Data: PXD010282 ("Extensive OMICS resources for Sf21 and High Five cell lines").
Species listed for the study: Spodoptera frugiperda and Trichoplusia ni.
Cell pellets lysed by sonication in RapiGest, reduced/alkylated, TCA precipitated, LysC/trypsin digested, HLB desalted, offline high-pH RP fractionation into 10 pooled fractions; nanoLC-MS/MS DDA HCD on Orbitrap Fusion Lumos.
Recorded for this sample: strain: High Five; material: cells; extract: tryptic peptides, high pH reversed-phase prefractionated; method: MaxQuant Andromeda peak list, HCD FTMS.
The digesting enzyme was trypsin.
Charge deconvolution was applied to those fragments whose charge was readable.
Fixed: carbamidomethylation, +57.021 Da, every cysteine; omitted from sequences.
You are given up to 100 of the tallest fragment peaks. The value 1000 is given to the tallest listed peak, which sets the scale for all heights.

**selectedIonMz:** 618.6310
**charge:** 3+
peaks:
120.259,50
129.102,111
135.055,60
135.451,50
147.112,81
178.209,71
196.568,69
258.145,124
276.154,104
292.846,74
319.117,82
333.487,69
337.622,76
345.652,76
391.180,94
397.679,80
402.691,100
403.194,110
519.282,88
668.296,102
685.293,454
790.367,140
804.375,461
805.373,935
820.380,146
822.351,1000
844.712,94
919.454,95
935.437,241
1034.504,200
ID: [Carbamyl]-SRPEGDHLVWDKDEK (probable, 85%); anything else (unlikely, 15%)
Chemical formula: C79H120N24O28
Monoisotopic mass: 1852.8704 Da
Backbone bonds with an ion: 8 of 14
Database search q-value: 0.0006
Protein's organism: Trichoplusia ni
Stretches of unproven order: S1-D6, W10-D11
Fragment annotation: {"147.112": "y1", "276.154": "y2", "391.180": "y3", "519.282": "y4", "820.380": "y6", "919.454": "y7", "685.293": "b6", "822.351": "b7", "935.437": "b8", "1034.504": "b9", "668.296": "b11^2", "129.102": "y1-18", "258.145": "y2-18"}